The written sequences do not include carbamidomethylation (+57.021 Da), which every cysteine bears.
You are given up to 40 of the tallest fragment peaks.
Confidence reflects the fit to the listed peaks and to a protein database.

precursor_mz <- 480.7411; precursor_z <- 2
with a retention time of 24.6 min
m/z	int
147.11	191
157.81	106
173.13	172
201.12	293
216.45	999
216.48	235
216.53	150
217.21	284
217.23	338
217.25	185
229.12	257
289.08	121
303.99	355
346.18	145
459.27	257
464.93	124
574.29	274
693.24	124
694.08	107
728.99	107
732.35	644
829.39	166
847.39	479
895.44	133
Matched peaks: {"346.18": "y3+ +NGR", "459.27": "y4+ +I", "574.29": "y5+ +D", "732.35": "y7+ +GT", "847.39": "y8+ +D", "229.12": "b2+ +LD", "829.39": "y8-H2O+", "201.12": "a2+"}
Best hit: LDGTDINGR
Chance of being right: 0.70
Lower-ranked matches: LDGTDLNGR [0.25]

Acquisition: The sample was prepared from Danio rerio. Recorded for this sample: material: photoreceptor outer segments (retina); genotype: bbs1 knockout; time: adult, 5 months; extract: sucrose gradient enriched outer segments. Protein digestion was performed with trypsin. Acquisition details: instrument Q Exactive HF, fragmentation HCD.